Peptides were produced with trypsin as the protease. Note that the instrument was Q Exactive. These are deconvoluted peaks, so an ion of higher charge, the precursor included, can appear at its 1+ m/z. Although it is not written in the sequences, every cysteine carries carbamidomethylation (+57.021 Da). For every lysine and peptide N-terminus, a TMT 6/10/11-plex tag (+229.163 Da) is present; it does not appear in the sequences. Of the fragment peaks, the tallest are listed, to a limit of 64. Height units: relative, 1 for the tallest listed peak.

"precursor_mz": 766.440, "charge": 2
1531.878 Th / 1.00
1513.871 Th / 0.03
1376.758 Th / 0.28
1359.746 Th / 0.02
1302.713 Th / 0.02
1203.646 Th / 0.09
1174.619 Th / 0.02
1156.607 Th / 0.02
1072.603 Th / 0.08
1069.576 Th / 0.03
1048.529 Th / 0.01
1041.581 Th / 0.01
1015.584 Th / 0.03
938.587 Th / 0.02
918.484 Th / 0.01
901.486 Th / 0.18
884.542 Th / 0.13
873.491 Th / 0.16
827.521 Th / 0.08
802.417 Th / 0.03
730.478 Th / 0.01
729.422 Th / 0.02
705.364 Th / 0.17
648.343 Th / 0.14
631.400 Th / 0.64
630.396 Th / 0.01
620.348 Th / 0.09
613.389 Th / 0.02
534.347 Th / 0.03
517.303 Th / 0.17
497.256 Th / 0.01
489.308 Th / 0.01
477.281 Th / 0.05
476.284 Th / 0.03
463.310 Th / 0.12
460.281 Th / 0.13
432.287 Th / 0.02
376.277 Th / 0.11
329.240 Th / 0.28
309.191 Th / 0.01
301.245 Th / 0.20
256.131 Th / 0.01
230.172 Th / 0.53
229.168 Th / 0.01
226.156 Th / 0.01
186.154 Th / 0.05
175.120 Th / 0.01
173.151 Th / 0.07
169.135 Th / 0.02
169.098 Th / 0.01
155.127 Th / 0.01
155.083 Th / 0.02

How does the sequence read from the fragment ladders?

The uncharged mass of the precursor at m/z 766.440 (2+) is 1530.865 Da.

y ladder as read from the C-terminus, with water plus a proton (19.018) as the base:
y1 376.277: +357.259 = K(+229.16)
y2 463.310: +87.033 = S
y3 534.347: +71.037 = A
y4 631.400: +97.053 = P
y6 827.521: +196.121 = tentatively P + V, order unknown
y7 884.542: +57.021 = G
y8 1015.584: +131.042 = M
y9 1072.603: +57.019 = G
y10 1203.646: +131.043 = M
Remaining mass between the last y ion and MH+: 328.23 = V with the terminal +229.16

b-ion series, N-terminus onward, starting at 1.007 (a proton):
b1 329.240: +328.233 = V with the terminal +229.16
b2 460.281: +131.041 = M
b3 517.303: +57.022 = G
b4 648.343: +131.040 = M
b5 705.364: +57.021 = G
b6 802.417: +97.053 = P
b7 901.486: +99.069 = V
b9 1069.576: +168.090 = tentatively A + P, order unknown
b10 1156.607: +87.031 = S
From the last b ion up to MH+ less water: 357.26 = K(+229.16)

The spectrum is assigned to VMGMGPVPASK, calculated mass 1530.867 Da.

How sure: 0.99
Fragment matches: y1 = 376.28, y2 = 463.31, y3 = 534.35, y4 = 631.40, y6 = 827.52, y7 = 884.54, y8 = 1015.58, y9 = 1072.60, y10 = 1203.65, b1 = 329.24, b2 = 460.28, b3 = 517.30, b4 = 648.34, b5 = 705.36, b6 = 802.42, b7 = 901.49, b9 = 1069.58, b10 = 1156.61, y4-H2O = 613.39, a1 = 301.25, a2 = 432.29, a3 = 489.31, a4 = 620.35, a7 = 873.49, a9 = 1041.58, p = 1531.88, internal GP = 155.08, internal PA = 169.10, internal PAS = 256.13, whole tag = 230.17